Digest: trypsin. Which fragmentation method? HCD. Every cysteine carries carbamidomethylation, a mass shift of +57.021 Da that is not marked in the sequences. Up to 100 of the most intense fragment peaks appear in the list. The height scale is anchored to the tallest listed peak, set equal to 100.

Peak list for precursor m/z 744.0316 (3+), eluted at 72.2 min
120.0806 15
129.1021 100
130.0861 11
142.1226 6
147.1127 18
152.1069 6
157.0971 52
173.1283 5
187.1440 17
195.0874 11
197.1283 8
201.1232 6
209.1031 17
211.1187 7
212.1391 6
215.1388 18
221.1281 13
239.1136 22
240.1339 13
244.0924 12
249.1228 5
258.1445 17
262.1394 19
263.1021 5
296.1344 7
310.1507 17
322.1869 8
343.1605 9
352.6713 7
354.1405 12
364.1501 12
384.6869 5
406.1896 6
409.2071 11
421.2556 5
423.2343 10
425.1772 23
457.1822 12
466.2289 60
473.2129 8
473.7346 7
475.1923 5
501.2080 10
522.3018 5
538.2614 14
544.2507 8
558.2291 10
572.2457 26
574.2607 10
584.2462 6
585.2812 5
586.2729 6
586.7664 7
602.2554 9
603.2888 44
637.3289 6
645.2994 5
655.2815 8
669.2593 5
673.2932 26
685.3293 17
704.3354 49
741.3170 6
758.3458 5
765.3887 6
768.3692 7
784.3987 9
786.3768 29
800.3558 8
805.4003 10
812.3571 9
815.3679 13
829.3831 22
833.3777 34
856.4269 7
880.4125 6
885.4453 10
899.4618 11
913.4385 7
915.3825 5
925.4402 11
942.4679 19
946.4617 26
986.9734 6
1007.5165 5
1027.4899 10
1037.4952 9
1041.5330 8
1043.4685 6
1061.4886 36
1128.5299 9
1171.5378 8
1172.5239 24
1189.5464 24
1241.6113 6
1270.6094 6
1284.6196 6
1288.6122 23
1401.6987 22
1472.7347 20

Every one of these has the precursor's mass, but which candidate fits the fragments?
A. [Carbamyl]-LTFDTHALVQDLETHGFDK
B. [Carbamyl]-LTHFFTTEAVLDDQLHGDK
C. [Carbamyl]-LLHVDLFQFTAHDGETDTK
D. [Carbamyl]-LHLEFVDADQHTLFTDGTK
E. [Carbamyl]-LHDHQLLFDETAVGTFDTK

A fits best. Tally of matched b and y ions: 26 for A, 6 for B, 3 for C, 3 for D and 3 for E.

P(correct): 99%
Peaks accounted for: y1 147.1127, y2 262.1394, y3 409.2071, y4 466.2289, y5 603.2888, y6 704.3354, y6^2+ 352.6713, y7 833.3777, y8 946.4617, y8^2+ 473.7346, y9 1061.4886, y10 1189.5464, y11 1288.6122, y12 1401.6987, y13 1472.7347, y14^2+ 805.4003, y16^2+ 913.4385, y17^2+ 986.9734, y18^2+ 1037.4952, b1 157.0971, b2 258.1445, b6 758.3458, b7 829.3831, b8 942.4679, b9 1041.5330, b11 1284.6196, y1-NH3 130.0861, y5-H2O 585.2812, y7-H2O 815.3679, y9-H2O 1043.4685, y10-H2O 1171.5378, y10-NH3 1172.5239, y10-NH3^2+ 586.7664, y11-H2O 1270.6094, b2-H2O 240.1339, b7-H2O^2+ 406.1896, a1 129.1021, int HG 195.0874, int HA 209.1031, int TH-CO 211.1187, int TF-CO 221.1281, int TH 239.1136, int QD 244.0924, int TF 249.1228, int FD 263.1021, int THG 296.1344, int THA 310.1507, int HAL 322.1869, int VQD 343.1605, int DTH 354.1405, int TFD 364.1501, int HALV 421.2556, int THAL 423.2343, int DTHA 425.1772, int HGFD 457.1822, int FDTH 501.2080, immonium F 120.0806